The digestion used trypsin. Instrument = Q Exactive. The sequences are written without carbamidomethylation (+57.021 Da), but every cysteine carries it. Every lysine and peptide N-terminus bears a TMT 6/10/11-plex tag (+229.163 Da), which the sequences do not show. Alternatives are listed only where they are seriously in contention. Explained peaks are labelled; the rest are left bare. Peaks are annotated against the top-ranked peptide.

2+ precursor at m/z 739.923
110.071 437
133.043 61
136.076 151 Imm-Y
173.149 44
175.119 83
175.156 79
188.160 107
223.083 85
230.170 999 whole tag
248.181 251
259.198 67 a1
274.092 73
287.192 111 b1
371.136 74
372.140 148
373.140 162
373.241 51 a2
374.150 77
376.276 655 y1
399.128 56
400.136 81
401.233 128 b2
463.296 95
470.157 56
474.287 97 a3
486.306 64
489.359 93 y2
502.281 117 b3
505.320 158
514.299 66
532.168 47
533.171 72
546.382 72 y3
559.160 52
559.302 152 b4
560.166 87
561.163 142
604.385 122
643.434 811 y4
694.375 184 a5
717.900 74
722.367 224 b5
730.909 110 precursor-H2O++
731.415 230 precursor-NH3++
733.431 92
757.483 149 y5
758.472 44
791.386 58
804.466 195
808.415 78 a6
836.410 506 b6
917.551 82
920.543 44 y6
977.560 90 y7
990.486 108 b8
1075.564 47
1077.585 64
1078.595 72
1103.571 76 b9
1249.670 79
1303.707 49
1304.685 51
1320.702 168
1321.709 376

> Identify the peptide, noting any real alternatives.
GNTGYNPGLK (confident, 99%)

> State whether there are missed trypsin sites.
Missed sites: 0.

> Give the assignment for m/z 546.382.
m/z 546.382 = y3; the last 3 residues (GLK), charge 1+.